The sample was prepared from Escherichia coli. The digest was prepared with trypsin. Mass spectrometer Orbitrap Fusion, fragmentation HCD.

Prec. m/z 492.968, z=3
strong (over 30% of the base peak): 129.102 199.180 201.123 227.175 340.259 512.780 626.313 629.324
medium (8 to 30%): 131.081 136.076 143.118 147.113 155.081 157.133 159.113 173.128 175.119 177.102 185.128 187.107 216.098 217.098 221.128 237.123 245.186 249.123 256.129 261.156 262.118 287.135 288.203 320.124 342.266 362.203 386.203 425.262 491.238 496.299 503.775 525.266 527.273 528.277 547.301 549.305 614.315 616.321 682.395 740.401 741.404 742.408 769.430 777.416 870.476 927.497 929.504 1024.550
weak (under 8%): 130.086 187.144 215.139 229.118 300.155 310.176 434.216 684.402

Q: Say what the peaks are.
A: y1+ 175.119 | y2+ 288.203 | y3+ 425.262 | y4+ 496.299 | y6+ 682.395 | y7+ 769.430 | y8+ 870.476 | y9+ 927.497 | y10+ 1024.550 | y10++ 512.780 | b2+ 227.175 | b3+ 340.259 | y10-H2O++ 503.775 | a2+ 199.180 | int(PG) 155.081 | int(SV-CO) 159.113 | int(SV) 187.107 | int(PGT) 256.129

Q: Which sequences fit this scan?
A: ILLIPGTSSVAHLR
Match confidence: almost certain, 99%
Competing matches: none in contention

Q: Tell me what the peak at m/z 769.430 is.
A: Peak at m/z 769.430, assigned y7+: the last 7 residues (SSVAHLR), charge 1+.

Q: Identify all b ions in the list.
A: b2 and b3.